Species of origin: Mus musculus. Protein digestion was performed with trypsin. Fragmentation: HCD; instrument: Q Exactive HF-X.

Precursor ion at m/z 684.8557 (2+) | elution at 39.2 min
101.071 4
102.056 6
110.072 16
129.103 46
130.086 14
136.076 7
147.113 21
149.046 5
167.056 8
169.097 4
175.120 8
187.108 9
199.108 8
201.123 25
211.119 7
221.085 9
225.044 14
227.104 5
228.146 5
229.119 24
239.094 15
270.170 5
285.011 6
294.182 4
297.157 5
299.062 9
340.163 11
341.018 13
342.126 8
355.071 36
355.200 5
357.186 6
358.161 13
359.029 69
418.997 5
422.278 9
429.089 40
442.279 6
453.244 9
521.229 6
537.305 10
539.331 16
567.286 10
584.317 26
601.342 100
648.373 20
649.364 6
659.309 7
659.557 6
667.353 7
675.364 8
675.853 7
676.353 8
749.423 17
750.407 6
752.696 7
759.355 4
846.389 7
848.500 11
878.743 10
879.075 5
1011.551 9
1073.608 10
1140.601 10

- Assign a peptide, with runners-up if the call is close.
  VEEYVTPEKFK
ID confidence: very high

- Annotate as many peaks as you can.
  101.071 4 none
102.056 6 Imm-E
110.072 16 none
129.103 46 y1-H2O+
130.086 14 y1-NH3+
136.076 7 Imm-Y
147.113 21 y1+
149.046 5 none
167.056 8 none
169.097 4 none
175.120 8 none
187.108 9 none
199.108 8 none
201.123 25 a2+
211.119 7 none
221.085 9 none
225.044 14 none
227.104 5 none
228.146 5 none
229.119 24 b2+
239.094 15 none
270.170 5 none
285.011 6 none
294.182 4 y2+
297.157 5 none
299.062 9 none
340.163 11 none
341.018 13 none
342.126 8 none
355.071 36 none
355.200 5 internal-PEK
357.186 6 none
358.161 13 b3+
359.029 69 none
418.997 5 none
422.278 9 y3+
429.089 40 none
442.279 6 none
453.244 9 none
521.229 6 b4+
537.305 10 none
539.331 16 none
567.286 10 none
584.317 26 none
601.342 100 none
648.373 20 y5+
649.364 6 none
659.309 7 none
659.557 6 none
667.353 7 none
675.364 8 none
675.853 7 precursor-H2O++
676.353 8 precursor-NH3++
749.423 17 y6+
750.407 6 none
752.696 7 none
759.355 4 none
846.389 7 none
848.500 11 y7+
878.743 10 none
879.075 5 none
1011.551 9 y8+
1073.608 10 none
1140.601 10 y9+

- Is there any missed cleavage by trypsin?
  The number of missed sites is 1: after K9.

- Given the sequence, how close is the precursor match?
  From the calculated m/z, 684.8559, an error of -0.3 ppm follows.

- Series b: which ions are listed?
  b2, b3 and b4.